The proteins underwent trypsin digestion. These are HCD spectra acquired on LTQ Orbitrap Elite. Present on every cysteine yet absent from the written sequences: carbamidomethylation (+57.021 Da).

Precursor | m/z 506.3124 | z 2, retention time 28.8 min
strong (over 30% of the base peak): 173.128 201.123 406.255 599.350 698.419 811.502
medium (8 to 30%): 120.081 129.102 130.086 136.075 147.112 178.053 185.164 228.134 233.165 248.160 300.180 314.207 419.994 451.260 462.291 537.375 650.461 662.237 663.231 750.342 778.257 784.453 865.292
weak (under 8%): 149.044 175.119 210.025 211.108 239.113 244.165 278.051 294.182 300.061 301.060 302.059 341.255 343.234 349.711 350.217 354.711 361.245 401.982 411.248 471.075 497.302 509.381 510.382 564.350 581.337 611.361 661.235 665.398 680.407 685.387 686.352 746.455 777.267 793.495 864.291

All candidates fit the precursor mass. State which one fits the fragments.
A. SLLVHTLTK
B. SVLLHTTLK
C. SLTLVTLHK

It's A: SLLVHTLTK.

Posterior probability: 99%
Assignments:
129.102  y1-H2O
130.086  y1-NH3
147.112  y1
173.128  a2
201.123  b2
239.113  internal HT
248.160  y2
300.180  y5++
314.207  b3
343.234  y3-H2O
349.711  y6++
350.217  internal LVH
361.245  y3
406.255  y7++
462.291  y4
581.337  y5-H2O
599.350  y5
680.407  y6-H2O
698.419  y6
746.455  b7-H2O
793.495  y7-H2O
811.502  y7